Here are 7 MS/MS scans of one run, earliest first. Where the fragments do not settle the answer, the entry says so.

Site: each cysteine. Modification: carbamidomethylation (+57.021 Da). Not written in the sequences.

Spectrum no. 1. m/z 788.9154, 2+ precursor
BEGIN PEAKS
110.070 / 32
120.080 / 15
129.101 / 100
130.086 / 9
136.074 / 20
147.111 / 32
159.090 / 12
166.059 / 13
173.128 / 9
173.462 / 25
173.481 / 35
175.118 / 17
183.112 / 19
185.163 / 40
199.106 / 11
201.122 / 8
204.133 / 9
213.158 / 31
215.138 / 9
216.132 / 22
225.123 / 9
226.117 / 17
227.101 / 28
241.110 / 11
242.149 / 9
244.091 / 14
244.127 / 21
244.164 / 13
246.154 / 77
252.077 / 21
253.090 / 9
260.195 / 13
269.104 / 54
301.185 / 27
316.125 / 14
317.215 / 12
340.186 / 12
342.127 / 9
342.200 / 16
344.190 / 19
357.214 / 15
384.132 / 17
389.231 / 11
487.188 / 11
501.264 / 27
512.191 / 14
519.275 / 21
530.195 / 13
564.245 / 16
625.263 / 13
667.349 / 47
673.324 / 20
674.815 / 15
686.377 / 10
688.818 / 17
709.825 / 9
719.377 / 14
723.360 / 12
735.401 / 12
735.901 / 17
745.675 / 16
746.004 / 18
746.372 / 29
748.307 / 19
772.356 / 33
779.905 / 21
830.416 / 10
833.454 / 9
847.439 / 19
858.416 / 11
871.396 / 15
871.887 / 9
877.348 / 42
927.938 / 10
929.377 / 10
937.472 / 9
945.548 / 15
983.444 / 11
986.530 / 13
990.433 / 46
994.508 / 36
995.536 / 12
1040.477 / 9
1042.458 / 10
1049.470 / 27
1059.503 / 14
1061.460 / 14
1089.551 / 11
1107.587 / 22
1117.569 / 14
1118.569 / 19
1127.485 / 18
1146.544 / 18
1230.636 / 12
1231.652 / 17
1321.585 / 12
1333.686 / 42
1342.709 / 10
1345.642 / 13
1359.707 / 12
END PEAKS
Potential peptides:
1. KDPELFQTVSDGLK, confident, 99%
Formula: C70H113N17O24
Order not fixed by the main ion series: K1-D2, P3-E4, T8-V9, S10-D11
Assignments: 120.08 -> Imm-F; 129.10 -> y1-H2O; 130.09 -> y1-NH3; 147.11 -> y1; 216.13 -> a2; 226.12 -> b2-H2O; 227.10 -> b2-NH3; 244.13 -> b2; 260.20 -> y2; 317.22 -> y3; 342.13 -> int DPE; 501.26 -> y5-H2O; 519.28 -> y5; 667.35 -> y12^2; 719.38 -> y7; 779.91 -> precursor-H2O^2; 830.42 -> y8-NH3; 847.44 -> y8; 858.42 -> b7; 994.51 -> y9; 1107.59 -> y10; 1333.69 -> y12

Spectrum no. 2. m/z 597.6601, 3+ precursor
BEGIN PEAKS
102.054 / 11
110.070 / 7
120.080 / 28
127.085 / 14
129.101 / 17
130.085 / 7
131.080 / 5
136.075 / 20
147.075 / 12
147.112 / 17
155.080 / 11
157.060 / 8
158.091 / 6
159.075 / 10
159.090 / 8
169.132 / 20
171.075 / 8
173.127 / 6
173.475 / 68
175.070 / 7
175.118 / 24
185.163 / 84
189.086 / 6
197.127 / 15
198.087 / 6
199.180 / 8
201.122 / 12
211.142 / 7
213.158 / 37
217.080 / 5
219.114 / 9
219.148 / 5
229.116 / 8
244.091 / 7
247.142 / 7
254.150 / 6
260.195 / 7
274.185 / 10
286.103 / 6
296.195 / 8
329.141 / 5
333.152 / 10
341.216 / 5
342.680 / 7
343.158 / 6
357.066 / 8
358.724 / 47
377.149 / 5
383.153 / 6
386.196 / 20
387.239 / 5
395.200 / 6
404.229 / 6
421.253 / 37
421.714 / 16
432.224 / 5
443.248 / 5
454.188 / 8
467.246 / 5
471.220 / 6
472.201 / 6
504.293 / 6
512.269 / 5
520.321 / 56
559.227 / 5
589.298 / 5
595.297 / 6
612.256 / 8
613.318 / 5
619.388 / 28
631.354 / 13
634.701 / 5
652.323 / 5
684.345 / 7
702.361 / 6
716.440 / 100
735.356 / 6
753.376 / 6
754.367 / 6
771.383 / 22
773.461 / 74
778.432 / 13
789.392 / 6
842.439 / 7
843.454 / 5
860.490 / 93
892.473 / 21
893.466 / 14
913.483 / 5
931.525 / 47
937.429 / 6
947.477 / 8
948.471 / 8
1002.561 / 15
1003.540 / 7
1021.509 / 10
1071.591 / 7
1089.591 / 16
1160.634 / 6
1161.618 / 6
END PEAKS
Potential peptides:
1. LVETSTASAASGPVVFVR, confident, 99%
Formula: C79H131N21O26
Protein's organism: Labeo rohita
Order not fixed by the main ion series: L1-V2, E3-T4, S5-T6
Assignments: 102.05 -> Imm-E; 120.08 -> Imm-F; 127.09 -> int GP-CO; 131.08 -> int AS-CO; 155.08 -> int GP; 158.09 -> y1-NH3; 159.08 -> int AS; 169.13 -> int PV-CO; 171.08 -> int TS-H2O; 175.12 -> y1; 185.16 -> a2; 189.09 -> int TS; 197.13 -> int PV; 201.12 -> int VE-CO; 213.16 -> b2; 219.15 -> int VF-CO; 229.12 -> int VE; 247.14 -> int VF; 254.15 -> int GPV; 274.19 -> y2; 296.20 -> int PVV; 358.72 -> y6^2; 404.23 -> y3-NH3; 421.25 -> y3; 443.25 -> b4; 512.27 -> b5-H2O; 520.32 -> y4; 613.32 -> b6-H2O; 619.39 -> y5; 684.35 -> b7-H2O; 702.36 -> b7; 716.44 -> y6; 771.38 -> b8-H2O; 773.46 -> y7; 789.39 -> b8; 860.49 -> y8; 931.53 -> y9; 1002.56 -> y10; 1071.59 -> y11-H2O; 1089.59 -> y11; 1160.63 -> y12

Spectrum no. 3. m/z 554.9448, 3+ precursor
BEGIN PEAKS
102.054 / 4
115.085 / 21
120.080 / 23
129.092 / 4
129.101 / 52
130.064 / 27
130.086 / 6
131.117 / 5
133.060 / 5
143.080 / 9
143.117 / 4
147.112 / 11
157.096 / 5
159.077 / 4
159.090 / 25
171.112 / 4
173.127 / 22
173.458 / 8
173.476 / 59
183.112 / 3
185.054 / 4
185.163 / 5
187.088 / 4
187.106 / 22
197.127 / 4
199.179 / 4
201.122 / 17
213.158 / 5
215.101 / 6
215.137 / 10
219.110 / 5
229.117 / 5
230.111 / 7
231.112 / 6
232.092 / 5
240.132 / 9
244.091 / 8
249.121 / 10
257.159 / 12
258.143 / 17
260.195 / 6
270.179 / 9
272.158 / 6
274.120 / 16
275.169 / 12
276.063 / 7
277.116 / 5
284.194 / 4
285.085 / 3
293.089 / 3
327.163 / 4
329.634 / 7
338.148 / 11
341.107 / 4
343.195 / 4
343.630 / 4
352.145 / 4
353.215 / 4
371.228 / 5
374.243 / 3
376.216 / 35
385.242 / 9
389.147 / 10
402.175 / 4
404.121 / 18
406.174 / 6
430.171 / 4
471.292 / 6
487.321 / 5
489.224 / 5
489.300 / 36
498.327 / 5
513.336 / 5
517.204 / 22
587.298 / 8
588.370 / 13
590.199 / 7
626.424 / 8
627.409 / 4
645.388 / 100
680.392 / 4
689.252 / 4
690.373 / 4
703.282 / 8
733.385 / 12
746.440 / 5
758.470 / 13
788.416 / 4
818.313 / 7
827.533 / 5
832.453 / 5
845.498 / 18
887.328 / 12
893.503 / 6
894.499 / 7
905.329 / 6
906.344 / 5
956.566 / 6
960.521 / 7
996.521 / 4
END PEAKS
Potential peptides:
1. ICDQWDSLGVLTQK, confident, 99%
Formula: C72H115N19O24S
Protein's organism: Labeo rohita
Order not fixed by the main ion series: I1-C2
Assignments: 129.10 -> y1-H2O; 130.09 -> y1-NH3; 147.11 -> y1; 159.09 -> Imm-W; 257.16 -> y2-H2O; 258.14 -> y2-NH3; 270.18 -> int LGV; 274.12 -> b2; 275.17 -> y2; 343.20 -> int LTQ; 371.23 -> y7-NH3^2; 376.22 -> y3; 389.15 -> b3; 404.12 -> int CDQ; 430.17 -> int DQW; 471.29 -> y4-H2O; 489.30 -> y4; 517.20 -> b4; 588.37 -> y5; 590.20 -> int CDQW; 645.39 -> y6; 703.28 -> b5; 758.47 -> y7; 818.31 -> b6; 845.50 -> y8; 887.33 -> b7-H2O; 960.52 -> y9

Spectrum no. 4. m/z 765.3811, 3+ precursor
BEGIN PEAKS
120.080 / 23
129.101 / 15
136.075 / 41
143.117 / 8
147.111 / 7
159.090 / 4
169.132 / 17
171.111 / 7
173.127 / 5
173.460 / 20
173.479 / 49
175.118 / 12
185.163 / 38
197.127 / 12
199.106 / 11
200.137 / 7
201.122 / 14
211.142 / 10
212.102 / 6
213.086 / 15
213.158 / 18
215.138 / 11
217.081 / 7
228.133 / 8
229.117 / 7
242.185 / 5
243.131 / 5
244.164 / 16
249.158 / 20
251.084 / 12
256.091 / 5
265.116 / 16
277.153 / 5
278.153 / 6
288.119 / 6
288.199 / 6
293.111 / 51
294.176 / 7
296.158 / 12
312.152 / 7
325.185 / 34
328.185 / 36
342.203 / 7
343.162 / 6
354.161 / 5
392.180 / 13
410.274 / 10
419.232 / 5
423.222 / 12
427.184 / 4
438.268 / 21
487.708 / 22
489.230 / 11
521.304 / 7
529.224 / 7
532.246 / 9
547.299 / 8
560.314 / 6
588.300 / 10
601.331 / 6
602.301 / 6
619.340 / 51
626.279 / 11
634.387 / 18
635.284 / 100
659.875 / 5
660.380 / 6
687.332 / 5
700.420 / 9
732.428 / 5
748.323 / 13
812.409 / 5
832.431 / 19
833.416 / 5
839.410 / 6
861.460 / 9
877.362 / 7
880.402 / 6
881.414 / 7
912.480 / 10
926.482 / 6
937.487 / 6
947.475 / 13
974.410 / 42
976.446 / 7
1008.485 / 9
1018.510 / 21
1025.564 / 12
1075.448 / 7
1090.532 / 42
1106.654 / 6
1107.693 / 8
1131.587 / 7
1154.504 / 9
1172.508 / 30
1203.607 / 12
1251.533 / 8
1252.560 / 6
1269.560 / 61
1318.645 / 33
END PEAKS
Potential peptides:
1. YEVPVPLNLPPTPETDENNR, confident, 99%
Formula: C101H156N26O35
Order not fixed by the main ion series: Y1-E2, P6-N8, T15-D16, E17-N19
Assignments: 136.08 -> Imm-Y; 175.12 -> y1; 265.12 -> a2; 293.11 -> b2; 294.18 -> int PVP; 296.16 -> int PPT; 325.19 -> int PLN; 392.18 -> b3; 438.27 -> int PLNL; 487.71 -> y8^2; 489.23 -> b4; 521.30 -> int PVPLN; 529.22 -> y9-H2O^2; 532.25 -> y4; 588.30 -> b5; 626.28 -> y11-H2O^2; 634.39 -> int PVPLNL; 635.28 -> y11^2; 748.32 -> y6; 877.36 -> y7; 912.48 -> b8; 974.41 -> y8; 1025.56 -> b9; 1075.45 -> y9; 1154.50 -> y10-H2O; 1172.51 -> y10; 1269.56 -> y11

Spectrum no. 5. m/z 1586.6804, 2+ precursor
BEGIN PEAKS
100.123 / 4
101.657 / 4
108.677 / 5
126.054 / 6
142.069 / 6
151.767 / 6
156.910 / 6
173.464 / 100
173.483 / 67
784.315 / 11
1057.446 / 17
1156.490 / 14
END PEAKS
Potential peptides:
1. DSCQGDSGGPVVCNGELQGVVSWGYGCAEK, possible, 60%
Assignments: 784.32 -> y7; 1057.45 -> y9; 1156.49 -> y10

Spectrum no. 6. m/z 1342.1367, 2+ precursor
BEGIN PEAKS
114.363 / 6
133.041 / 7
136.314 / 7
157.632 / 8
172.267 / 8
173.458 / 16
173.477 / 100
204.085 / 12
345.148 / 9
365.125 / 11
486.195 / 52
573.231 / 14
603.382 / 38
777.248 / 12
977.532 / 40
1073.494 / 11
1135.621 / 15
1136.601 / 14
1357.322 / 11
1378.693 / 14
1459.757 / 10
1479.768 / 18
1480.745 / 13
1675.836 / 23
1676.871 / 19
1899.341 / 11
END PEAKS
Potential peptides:
1. GFCASPSWDPVTGWGTPNYPVFLK, probable, 90%
Formula: C127H175N29O34S
Order not fixed by the main ion series: G1-C3, A4-V11, G13-W14, G15-T16, P17-Y19, P20-K24
Assignments: 133.04 -> Imm-C(cam); 365.13 -> b3; 486.20 -> int PSWD; 603.38 -> y5; 977.53 -> y8; 1135.62 -> y10; 1378.69 -> y12; 1479.77 -> y13

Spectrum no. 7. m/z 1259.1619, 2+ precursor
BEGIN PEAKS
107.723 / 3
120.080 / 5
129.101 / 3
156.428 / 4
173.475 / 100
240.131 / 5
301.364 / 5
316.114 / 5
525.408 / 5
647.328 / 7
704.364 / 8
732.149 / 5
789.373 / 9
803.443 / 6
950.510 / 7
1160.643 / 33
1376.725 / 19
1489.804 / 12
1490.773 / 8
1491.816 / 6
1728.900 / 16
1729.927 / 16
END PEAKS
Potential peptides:
1. LVEEGFNPAAITDPLFVLDETVK, probable, 90%
Formula: C116H181N25O37
Protein's organism: Labeo rohita
Order not fixed by the main ion series: L1-N7, P8-A10, T12-D13, P14-L15, V17-K23
Assignments: 120.08 -> Imm-F; 129.10 -> y1-H2O; 240.13 -> int PAA; 316.11 -> int EEG; 789.37 -> b7; 803.44 -> y7; 950.51 -> y8; 1160.64 -> y10; 1376.73 -> y12; 1489.80 -> y13

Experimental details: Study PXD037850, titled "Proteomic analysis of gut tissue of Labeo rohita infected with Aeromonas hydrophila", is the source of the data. Organism of origin: Labeo rohita. Enzyme: trypsin. Fragmentation by HCD; spectra measured on Orbitrap Fusion.